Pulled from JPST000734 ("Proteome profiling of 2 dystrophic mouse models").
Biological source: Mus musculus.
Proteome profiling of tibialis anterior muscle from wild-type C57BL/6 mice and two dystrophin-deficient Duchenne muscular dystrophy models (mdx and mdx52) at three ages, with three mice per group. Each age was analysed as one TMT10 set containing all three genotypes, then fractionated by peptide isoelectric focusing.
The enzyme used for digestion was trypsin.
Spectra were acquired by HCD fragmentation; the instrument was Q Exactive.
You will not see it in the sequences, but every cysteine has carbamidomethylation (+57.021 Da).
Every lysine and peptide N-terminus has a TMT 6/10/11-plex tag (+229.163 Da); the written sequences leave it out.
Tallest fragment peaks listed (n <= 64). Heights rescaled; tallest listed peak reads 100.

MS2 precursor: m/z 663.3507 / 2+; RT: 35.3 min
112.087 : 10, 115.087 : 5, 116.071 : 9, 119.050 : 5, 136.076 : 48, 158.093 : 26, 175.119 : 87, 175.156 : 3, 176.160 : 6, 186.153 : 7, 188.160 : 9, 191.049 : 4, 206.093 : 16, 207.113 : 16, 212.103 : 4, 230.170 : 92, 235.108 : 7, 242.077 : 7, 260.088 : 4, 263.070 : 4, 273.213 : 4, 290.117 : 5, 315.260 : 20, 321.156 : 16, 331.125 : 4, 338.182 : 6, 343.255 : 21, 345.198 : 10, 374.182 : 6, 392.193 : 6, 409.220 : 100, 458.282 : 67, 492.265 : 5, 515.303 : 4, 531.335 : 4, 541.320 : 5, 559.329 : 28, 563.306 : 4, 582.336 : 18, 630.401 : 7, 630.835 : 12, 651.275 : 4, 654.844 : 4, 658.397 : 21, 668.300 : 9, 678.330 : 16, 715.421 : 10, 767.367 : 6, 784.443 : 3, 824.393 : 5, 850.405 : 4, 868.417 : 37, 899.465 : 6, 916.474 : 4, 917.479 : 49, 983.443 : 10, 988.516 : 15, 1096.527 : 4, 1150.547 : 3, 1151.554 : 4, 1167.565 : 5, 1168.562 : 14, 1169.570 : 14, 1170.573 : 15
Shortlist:
1) LDTVGSDAYR, probability 0.99
Modified residues: only the fixed ones
Formula: C54[13C]4H93N14[15N]O20
Intensity explained: 77%
Bond coverage: 8 of 9
Protein: Prostaglandin F2 receptor negative regulator (Ptgfrn, Q9WV91)
Measured neutral mass: 1324.687 Da
Identified fragments: 112.087 -> imm R-17, 136.076 -> imm Y, 158.093 -> y1-17, 175.119 -> y1, 207.113 -> AY-28 internal, 230.170 -> whole tag, 235.108 -> AY internal, 242.077 -> GSD-18 internal, 260.088 -> GSD internal, 315.260 -> a1, 321.156 -> y2-17, 331.125 -> GSDA internal, 338.182 -> y2, 343.255 -> b1, 392.193 -> y3-17, 409.220 -> y3, 458.282 -> b2, 531.335 -> a3, 541.320 -> b3-18, 559.329 -> b3, 630.401 -> a4, 651.275 -> y6-17, 658.397 -> b4, 668.300 -> y6, 715.421 -> b5, 767.367 -> y7, 784.443 -> b6-18, 850.405 -> y8-18, 868.417 -> y8, 899.465 -> b7-18, 917.479 -> b7, 983.443 -> y9, 988.516 -> b8